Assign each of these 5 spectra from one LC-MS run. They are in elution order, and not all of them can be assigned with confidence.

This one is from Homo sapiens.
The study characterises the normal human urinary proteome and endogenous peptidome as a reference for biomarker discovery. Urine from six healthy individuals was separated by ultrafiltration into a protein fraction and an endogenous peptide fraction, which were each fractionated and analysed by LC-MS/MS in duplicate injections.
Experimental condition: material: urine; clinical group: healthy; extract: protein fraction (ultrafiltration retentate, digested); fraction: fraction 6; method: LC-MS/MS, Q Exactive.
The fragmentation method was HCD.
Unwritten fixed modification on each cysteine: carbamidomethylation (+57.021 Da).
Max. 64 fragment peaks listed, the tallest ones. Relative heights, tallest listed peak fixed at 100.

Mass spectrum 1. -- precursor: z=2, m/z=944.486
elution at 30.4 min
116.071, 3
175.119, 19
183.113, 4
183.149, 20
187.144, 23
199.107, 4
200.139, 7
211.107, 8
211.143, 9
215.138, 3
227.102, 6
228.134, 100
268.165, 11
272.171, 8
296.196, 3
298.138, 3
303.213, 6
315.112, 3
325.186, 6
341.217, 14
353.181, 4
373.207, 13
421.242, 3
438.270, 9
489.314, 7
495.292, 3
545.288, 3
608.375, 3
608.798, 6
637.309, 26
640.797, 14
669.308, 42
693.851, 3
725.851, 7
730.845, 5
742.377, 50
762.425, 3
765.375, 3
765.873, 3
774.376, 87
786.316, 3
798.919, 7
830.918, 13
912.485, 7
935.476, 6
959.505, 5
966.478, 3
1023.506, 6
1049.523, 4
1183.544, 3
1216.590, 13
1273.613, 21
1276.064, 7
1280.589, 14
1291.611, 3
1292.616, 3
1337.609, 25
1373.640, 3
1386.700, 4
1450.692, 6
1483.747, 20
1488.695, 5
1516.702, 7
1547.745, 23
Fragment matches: 175.119 (y1) | 303.213 (y2) | 489.314 (y4) | 762.425 (y6) | 966.478 (y8) | 1023.506 (y9) | 1183.544 (y10) | 1280.589 (y11) | 640.797 (y11++) | 1337.609 (y12) | 669.308 (y12++) | 1450.692 (y13) | 725.851 (y13++) | 1547.745 (y14) | 774.376 (y14++) | 830.918 (y15++) | 228.134 (b2) | 341.217 (b3) | 438.270 (b4) | 608.375 (b6) | 959.505 (y9-CH4SO) | 1216.590 (y11-CH4SO) | 608.798 (y11-CH4SO++) | 1273.613 (y12-CH4SO) | 637.309 (y12-CH4SO++) | 1386.700 (y13-CH4SO) | 693.851 (y13-CH4SO++) | 1483.747 (y14-CH4SO) | 742.377 (y14-CH4SO++) | 765.375 (y14-H2O++) | 798.919 (y15-CH4SO++) | 211.107 (b2-NH3) | 421.242 (b4-NH3) | 200.139 (a2) | 912.485 (precursor-CH4SO++) | 935.476 (precursor-H2O++) | 183.149 (int. IP-CO) | 211.143 (int. IP) | 268.165 (int. PIG) | 315.112 (int. GPC) | 325.186 (int. NIP) | 765.873 (y14-H2O++ isotope)
Sequence: INIPIGPCGGM(ox)CLSVKR, probability 0.99
Protein match: Frizzled-4 (FZD4, Q9ULV1); Species: Homo sapiens; Residues whose order the peaks leave open: I1-N2, G10-M11, C12-L13, S14-V15

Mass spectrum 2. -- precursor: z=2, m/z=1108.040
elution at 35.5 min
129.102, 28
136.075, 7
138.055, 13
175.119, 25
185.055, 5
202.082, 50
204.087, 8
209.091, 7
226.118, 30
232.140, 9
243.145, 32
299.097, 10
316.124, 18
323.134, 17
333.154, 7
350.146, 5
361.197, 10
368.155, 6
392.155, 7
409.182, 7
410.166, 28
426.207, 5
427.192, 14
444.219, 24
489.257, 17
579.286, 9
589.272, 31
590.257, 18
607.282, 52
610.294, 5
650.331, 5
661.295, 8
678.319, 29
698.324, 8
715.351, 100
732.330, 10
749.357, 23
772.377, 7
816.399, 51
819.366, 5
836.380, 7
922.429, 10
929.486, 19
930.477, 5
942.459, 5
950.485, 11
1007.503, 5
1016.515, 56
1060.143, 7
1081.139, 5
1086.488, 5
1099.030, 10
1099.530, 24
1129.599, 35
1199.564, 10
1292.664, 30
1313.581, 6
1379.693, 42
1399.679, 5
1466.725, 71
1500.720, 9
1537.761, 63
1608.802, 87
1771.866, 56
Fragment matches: 175.119 (y1) | 361.197 (y2) | 489.257 (y3) | 715.351 (y5) | 816.399 (y6) | 929.486 (y7) | 1016.515 (y8) | 1129.599 (y9) | 1292.664 (y10) | 1379.693 (y11) | 1466.725 (y12) | 1537.761 (y13) | 1608.802 (y14) | 1771.866 (y15) | 950.485 (y16++) | 1007.503 (y17++) | 202.082 (b2) | 316.124 (b3) | 444.219 (b4) | 607.282 (b5) | 678.319 (b6) | 749.357 (b7) | 836.380 (b8) | 1086.488 (b10) | 1199.564 (b11) | 1399.679 (b13) | 1500.720 (b14) | 698.324 (y5-NH3) | 185.055 (b2-NH3) | 299.097 (b3-NH3) | 426.207 (b4-H2O) | 427.192 (b4-NH3) | 589.272 (b5-H2O) | 590.257 (b5-NH3) | 661.295 (b6-NH3) | 732.330 (b7-NH3) | 819.366 (b8-NH3) | 579.286 (a5) | 1099.030 (precursor-H2O++) | 1099.530 (precursor-NH3++) | 243.145 (int. NK) | 136.075 (Imm-Y)
Sequence: SNNKYAASSYLSLTPEQWR, probability 0.99
Protein match: Immunoglobulin lambda-like polypeptide 1 (IGLL1, P15814); Species: Homo sapiens; Residues whose order the peaks leave open: S1-N2, P15-E16

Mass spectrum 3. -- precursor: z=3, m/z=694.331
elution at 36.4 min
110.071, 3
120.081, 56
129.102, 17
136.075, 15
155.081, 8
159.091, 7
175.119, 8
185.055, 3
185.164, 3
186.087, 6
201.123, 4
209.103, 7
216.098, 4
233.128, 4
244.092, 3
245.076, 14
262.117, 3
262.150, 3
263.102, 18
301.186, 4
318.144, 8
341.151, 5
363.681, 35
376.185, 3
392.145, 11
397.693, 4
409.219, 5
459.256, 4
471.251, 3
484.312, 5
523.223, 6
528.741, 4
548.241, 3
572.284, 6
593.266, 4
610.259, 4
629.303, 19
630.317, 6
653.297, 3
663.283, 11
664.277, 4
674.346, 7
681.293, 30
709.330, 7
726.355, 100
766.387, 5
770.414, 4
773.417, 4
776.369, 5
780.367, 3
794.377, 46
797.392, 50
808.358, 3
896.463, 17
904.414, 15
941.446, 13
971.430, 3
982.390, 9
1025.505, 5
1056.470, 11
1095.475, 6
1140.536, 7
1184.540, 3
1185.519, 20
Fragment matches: 175.119 (y1) | 262.150 (y2) | 409.219 (y3) | 572.284 (y4) | 629.303 (y5) | 726.355 (y6) | 363.681 (y6++) | 797.392 (y7) | 896.463 (y8) | 1025.505 (y9) | 1140.536 (y10) | 209.103 (b2) | 523.223 (b5) | 262.117 (b5++) | 610.259 (b6) | 681.293 (b7) | 341.151 (b7++) | 794.377 (b8) | 397.693 (b8++) | 941.446 (b9) | 1056.470 (b10) | 528.741 (b10++) | 1185.519 (b11) | 593.266 (b11++) | 709.330 (y6-NH3) | 780.367 (y7-NH3) | 663.283 (b7-H2O) | 776.369 (b8-H2O) | 653.297 (a7) | 766.387 (a8) | 155.081 (int. PG) | 186.087 (int. GQ) | 245.076 (int. N(deam)E) | 263.102 (int. FN(deam)) | 318.144 (int. PGY) | 376.185 (int. IFN(deam)) | 392.145 (int. FN(deam)E) | 110.071 (Imm-H) | 120.081 (Imm-F) | 136.075 (Imm-Y)
Sequence: AHGQESAIFN(deam)EVAPGYFSR, probability 0.99
Protein match: Secreted and transmembrane protein 1 (SECTM1, Q8WVN6); Species: Homo sapiens; Residues whose order the peaks leave open: A1-H2, G3-E5

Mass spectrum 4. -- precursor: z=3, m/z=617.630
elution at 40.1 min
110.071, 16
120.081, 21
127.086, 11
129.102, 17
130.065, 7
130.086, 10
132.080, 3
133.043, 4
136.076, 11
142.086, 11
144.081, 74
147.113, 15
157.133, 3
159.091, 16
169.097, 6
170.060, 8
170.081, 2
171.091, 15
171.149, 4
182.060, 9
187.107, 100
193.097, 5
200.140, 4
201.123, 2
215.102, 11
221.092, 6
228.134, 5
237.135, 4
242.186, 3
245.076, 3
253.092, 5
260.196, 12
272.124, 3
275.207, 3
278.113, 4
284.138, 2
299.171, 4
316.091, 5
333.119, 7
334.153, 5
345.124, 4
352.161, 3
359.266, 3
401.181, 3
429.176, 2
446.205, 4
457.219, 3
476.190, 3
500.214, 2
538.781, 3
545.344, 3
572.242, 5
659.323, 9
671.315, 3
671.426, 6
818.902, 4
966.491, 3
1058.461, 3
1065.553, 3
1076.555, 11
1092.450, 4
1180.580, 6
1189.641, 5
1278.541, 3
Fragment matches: 147.113 (y1) | 260.196 (y2) | 359.266 (y3) | 545.344 (y4) | 966.491 (y7) | 1065.553 (y8) | 1180.580 (y9) | 659.323 (y10++) | 818.902 (y13++) | 215.102 (b2) | 272.124 (b3) | 671.315 (b6) | 129.102 (y1-H2O) | 130.086 (y1-NH3) | 242.186 (y2-H2O) | 187.107 (a2) | 193.097 (int. GY-CO) | 221.092 (int. GY) | 237.135 (int. VH) | 253.092 (int. HD) | 334.153 (int. FW) | 352.161 (int. VHD) | 457.219 (int. GYVH) | 110.071 (Imm-H) | 120.081 (Imm-F) | 133.043 (Imm-C(cam)) | 136.076 (Imm-Y) | 159.091 (Imm-W)
Sequence: DVGYVHDVNCFWVIK, probability 0.90
Protein match: Cubilin (CUBN, O60494); Species: Homo sapiens; Residues whose order the peaks leave open: D1-V2, Y4-V5, N9-F11

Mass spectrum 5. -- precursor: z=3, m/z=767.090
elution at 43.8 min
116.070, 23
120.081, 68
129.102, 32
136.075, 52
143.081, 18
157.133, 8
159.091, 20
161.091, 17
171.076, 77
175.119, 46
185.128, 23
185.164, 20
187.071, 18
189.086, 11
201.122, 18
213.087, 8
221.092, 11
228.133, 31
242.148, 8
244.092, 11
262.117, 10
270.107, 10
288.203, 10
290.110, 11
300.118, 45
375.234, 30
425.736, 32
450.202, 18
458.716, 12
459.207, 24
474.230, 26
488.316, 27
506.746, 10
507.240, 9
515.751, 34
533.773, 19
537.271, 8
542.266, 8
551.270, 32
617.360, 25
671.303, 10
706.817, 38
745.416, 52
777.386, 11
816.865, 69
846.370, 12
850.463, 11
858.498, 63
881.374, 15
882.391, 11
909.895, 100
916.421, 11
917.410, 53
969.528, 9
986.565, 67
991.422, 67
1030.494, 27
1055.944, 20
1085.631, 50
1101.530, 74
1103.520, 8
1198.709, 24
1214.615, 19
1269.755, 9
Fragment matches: 175.119 (y1) | 288.203 (y2) | 375.234 (y3) | 488.316 (y4) | 617.360 (y5) | 745.416 (y6) | 858.498 (y7) | 986.565 (y8) | 1085.631 (y9) | 1198.709 (y10) | 1269.755 (y11) | 846.370 (b7) | 917.410 (b8) | 459.207 (b8++) | 1030.494 (b9) | 515.751 (b9++) | 1101.530 (b10) | 551.270 (b10++) | 1214.615 (b11) | 969.528 (y8-NH3) | 450.202 (b8-H2O++) | 506.746 (b9-H2O++) | 507.240 (b9-NH3++) | 542.266 (b10-H2O++) | 157.133 (int. AI-CO) | 185.128 (int. AI) | 201.122 (int. LS) | 228.133 (int. VQ) | 242.148 (int. QL) | 120.081 (Imm-F)
Sequence: FRDN(deam)TPNAIAIVQLQELSLR, probability 0.50; or FRDNTPN(deam)AIAIVQLQELSLR, probability 0.40
These differ only in where the modification sits.
Protein match: Macrophage colony-stimulating factor 1 (CSF1, P09603); Species: Homo sapiens